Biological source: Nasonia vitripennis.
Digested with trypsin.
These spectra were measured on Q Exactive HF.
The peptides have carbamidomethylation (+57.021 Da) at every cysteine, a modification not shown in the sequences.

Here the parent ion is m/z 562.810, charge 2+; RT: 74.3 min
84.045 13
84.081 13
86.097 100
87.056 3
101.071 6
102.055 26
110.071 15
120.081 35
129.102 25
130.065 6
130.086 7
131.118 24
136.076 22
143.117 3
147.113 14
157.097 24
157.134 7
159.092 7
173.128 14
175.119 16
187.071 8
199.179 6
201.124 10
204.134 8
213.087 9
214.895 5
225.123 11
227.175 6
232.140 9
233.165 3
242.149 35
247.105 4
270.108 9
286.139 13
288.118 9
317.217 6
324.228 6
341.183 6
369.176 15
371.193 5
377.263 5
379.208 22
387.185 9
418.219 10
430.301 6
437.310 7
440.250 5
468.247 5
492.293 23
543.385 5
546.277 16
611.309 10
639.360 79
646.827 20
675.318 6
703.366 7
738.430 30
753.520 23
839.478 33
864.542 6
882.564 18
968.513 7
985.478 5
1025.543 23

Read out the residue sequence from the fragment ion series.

Since the precursor at m/z 562.810 has charge 2+, its neutral mass is 1123.605 Da.

With water plus a proton (19.018) as the starting point, the y ladder from the C-terminus reads:
y1 175.119: +156.101 = R
y2 232.140: +57.021 = G
y3 379.208: +147.068 = F
y4 492.293: +113.085 = L/I
y5 639.360: +147.067 = F
y6 738.430: +99.070 = V
y7 839.478: +101.048 = T
y8 968.513: +129.035 = E
y9 1025.543: +57.030 = G
How far from the last y ion to MH+? 99.07 = V

We read the b series from the N-terminus, starting from a proton (1.007):
b(n) 157.097: +156.090 = a gap that fits R, or G + V (order open)
b(n) 286.139: +129.042 = E
b(n) 387.185: +101.046 = T

Peptide matched to the spectrum: VGETVFIFGR, computed mass 1123.603 Da. The masses do not tell L from I, so that choice is not read from the ladders.

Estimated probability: 99%
Annotation: 84.045 immonium E-H2O; 86.097 immonium L/I; 102.055 immonium E; 120.081 immonium F; 129.102 a2+; 157.097 b2+; 173.128 internal TV-CO; 175.119 y1+; 187.071 internal GE; 201.124 internal TV; 232.140 y2+; 270.108 internal GET-H2O; 286.139 b3+; 288.118 internal GET; 369.176 b4-H2O+; 379.208 y3+; 387.185 b4+; 468.247 b5-H2O+; 492.293 y4+; 639.360 y5+; 738.430 y6+; 839.478 y7+; 968.513 y8+; 1025.543 y9+
Another precursor seems to contribute: LQEPILLLGK, 2+, precursor 562.36. Ions: 147.113 y1+; 204.134 y2+; 242.149 b2+; 317.217 y3+; 371.193 b3+; 430.301 y4+; 543.385 y5+; 753.520 y7+; 882.564 y8+